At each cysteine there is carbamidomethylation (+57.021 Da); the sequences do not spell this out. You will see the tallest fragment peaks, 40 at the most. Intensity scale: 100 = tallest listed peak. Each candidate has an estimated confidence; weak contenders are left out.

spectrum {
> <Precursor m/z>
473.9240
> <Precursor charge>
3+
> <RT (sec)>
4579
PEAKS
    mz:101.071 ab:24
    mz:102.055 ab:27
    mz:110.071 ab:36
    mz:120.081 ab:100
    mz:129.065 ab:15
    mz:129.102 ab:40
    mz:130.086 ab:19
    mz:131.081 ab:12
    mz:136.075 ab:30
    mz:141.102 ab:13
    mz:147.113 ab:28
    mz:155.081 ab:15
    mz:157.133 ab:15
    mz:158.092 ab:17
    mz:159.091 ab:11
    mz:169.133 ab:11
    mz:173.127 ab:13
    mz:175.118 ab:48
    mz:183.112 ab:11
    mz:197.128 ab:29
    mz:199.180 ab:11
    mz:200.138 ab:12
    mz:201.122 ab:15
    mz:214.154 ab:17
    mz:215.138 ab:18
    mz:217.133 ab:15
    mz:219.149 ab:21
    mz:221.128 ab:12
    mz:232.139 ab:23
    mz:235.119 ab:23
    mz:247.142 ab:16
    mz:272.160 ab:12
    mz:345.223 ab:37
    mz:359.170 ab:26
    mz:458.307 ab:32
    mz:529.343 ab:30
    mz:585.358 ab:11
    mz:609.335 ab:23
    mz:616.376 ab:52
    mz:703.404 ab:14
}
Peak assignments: 120.081 imm F, 616.376 y6, 175.118 y1, 345.223 y3, 458.307 y4, 529.343 y5, 102.055 imm E, 359.170 b3-H2O, 101.071 imm Q, 232.139 y2, 158.092 y1-NH3, 129.065 int. AG, 221.128 a2, 272.160 int. SAL
Sequence: FTQAGAEVSALLGR
Probability: 90%
Alternative assignments: none close
Mods: none
Formula: C62H102N18O20
Error: -1.1 ppm
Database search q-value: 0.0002
From protein: ATP synthase subunit beta (PANT1444_LOCUS20575, A0A7S0I4T9)
Residues: 278-291
Observed mass: 1418.750 Da
Residues whose order the peaks leave open: F1-V8

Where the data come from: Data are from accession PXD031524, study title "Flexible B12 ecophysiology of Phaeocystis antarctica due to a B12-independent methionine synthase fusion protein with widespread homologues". The sample comes from Phaeocystis antarctica. Peptides were produced with trypsin as the protease. Instrument for these spectra: Q Exactive.